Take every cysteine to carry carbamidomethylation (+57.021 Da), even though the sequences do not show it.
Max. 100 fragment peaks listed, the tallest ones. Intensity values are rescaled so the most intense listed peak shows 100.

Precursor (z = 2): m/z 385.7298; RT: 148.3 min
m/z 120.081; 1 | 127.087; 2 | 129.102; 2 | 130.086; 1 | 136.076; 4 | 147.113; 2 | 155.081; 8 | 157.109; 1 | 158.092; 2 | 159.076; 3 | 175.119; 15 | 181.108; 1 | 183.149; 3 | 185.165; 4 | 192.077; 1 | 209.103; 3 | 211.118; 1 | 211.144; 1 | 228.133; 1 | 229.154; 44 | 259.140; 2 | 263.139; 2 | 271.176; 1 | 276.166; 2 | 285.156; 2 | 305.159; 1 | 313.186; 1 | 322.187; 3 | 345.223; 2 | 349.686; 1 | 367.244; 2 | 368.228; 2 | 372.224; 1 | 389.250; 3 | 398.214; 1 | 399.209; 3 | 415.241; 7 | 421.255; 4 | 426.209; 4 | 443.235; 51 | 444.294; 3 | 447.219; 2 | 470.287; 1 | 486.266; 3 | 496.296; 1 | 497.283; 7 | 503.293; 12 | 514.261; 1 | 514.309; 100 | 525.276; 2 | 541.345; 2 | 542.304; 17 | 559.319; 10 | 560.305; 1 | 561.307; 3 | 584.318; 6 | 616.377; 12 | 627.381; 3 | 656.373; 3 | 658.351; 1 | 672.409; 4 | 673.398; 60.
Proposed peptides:
  PGLNLTR [almost certain]
Mods: none; Calculated mass: 769.4446 Da; Precursor error: +0.5 ppm; Explained intensity: 29%; Bond coverage: 6 of 6; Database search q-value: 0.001; Residues the ladder does not order: none
What each peak is: y6 (673.398); y1 (175.119); y5 (616.377); y4 (503.293); b2 (155.081); y6-17 (656.373); y3 (389.250); y4-17 (486.266); internal-GLN (285.156); a2 (127.087); y1-17 (158.092); y2 (276.166); y2-17 (259.140); y3-17 (372.224); y1-18 (157.109)

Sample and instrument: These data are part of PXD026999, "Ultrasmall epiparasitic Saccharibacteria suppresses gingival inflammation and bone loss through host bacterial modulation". The sample was sourced from Schaalia odontolytica. The sample: material: cell wall; medium: brain heart infusion (BHI) broth; time: 24 h growth; extract: mutanolysin-released cell wall proteins. The sample was digested using trypsin. Spectra were acquired on Orbitrap Fusion.